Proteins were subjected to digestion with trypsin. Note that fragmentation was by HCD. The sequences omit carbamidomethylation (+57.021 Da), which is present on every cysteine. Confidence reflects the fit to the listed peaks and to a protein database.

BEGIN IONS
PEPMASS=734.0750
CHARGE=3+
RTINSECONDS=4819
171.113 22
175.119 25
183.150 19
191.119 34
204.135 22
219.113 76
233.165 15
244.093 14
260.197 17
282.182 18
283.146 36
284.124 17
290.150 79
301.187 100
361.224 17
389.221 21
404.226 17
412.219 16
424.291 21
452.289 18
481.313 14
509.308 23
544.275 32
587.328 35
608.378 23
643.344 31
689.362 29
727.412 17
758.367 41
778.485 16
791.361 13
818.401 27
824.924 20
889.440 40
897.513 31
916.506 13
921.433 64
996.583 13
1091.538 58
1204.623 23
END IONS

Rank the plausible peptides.
FAAVPLAGLGVIGIYDVNEPGK 99%

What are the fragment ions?
int. AV 171.113, a2+ 191.119, y2+ 204.135, b2+ 219.113, int. NE 244.093, int. PLA 282.182, int. EPG 284.124, b3+ 290.150, y3+ 301.187, a4+ 361.224, b4+ 389.221, y4-H2O+ 412.219, int. PLAGL 452.289, int. PLAGLG 509.308, y5+ 544.275, y6+ 643.344, b8+ 727.412, y7+ 758.367, b10+ 897.513, y8+ 921.433, b11+ 996.583, y10+ 1091.538, y11+ 1204.623

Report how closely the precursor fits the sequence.
Error in ppm: +4.2 (calculated m/z 734.0719).

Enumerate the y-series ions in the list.
y2, y3, y5, y6, y7, y8, y10 and y11.

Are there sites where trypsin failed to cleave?
No, none.